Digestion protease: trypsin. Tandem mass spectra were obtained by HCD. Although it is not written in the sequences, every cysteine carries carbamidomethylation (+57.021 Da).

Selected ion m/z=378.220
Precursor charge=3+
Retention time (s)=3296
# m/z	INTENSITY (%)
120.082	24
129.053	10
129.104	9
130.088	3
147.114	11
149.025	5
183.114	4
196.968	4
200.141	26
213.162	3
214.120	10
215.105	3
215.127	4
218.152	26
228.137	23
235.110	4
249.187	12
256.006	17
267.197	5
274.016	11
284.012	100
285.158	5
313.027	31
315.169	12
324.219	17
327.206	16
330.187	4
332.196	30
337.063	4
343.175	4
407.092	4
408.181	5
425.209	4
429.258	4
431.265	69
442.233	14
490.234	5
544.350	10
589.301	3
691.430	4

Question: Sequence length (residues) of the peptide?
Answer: 10 residues.

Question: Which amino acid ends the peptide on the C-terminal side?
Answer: Lysine, i.e. K.

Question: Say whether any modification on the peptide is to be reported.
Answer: No, nothing to report.

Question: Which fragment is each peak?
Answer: 120.082 imm. F, 129.104 y(1)-18, 130.088 y(1)-17, 147.114 y(1), 200.141 a(2), 213.162 int(LV), 214.120 int(VN), 215.105 int(VD), 218.152 y(2), 228.137 b(2), 285.158 int(VNA), 315.169 y(3)-17, 327.206 b(3), 332.196 y(3), 425.209 b(4)-17, 431.265 y(4), 442.233 b(4), 544.350 y(5), 589.301 b(5)

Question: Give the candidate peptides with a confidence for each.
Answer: NLVDFIVNAK
Reliability: 99%
Also possible: nothing close

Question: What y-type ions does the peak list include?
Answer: y1, y2, y3, y4 and y5.

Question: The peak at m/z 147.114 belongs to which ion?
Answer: m/z 147.114 is identified as y(1), representing the last residue (K), charge 1+.

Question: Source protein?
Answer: PWWP domain-containing DNA repair factor 3B (PWWP3B, Q5H9M0), residues 555 to 564.